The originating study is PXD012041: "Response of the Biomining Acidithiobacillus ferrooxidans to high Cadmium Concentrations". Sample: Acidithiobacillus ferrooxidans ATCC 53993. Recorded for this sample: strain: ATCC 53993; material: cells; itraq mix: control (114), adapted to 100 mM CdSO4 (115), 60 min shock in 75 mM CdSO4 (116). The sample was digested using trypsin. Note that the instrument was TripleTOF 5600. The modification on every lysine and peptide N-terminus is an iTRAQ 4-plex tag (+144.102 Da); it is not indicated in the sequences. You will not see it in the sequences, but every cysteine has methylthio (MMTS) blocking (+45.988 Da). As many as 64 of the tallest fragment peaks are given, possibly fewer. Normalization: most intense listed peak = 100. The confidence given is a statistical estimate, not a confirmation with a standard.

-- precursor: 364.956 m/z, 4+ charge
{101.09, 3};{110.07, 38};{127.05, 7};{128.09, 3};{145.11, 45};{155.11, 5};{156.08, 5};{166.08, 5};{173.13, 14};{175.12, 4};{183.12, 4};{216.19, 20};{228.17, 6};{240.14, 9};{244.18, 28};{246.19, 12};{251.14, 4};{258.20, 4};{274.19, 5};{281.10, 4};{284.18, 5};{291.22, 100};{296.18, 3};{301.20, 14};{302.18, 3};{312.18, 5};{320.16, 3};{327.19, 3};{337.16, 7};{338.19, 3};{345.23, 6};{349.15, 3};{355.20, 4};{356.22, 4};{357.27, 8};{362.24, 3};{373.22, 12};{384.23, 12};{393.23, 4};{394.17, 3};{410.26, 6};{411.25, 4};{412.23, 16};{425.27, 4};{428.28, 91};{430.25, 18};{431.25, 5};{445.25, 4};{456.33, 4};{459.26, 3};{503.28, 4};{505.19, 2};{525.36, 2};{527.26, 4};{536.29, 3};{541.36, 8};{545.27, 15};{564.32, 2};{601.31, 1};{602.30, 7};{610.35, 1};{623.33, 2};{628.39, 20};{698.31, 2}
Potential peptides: {"VEGDGNISIHK": 0.99}
PTMs: only the fixed ones | Calculated monoisotopic mass: 1455.7925 Da | Intensity explained: 68% | Backbone bonds with an ion: 9 of 10 | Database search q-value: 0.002 | Protein: CoB--CoM heterodisulfide reductase iron-sulfur subunit A family protein (DN052_09120, A0A2W1KMS7) | Residues: 69-79 | Protein's organism: Acidithiobacillus ferrooxidans | Precursor neutral mass: 1455.795 Da
Annotated peaks:
* 110.07 = immonium H
* 145.11 = whole tag
* 216.19 = a1
* 244.18 = b1
* 274.19 = y1-NH3
* 291.22 = y1
* 338.19 = int SIH
* 345.23 = a2
* 362.24 = y5-H2O++
* 373.22 = b2
* 411.25 = y2-NH3
* 412.23 = b3-H2O
* 428.28 = y2
* 430.25 = b3
* 527.26 = b4-H2O
* 541.36 = y3
* 545.27 = b4
* 602.30 = b5
* 628.39 = y4
* 698.31 = b6-H2O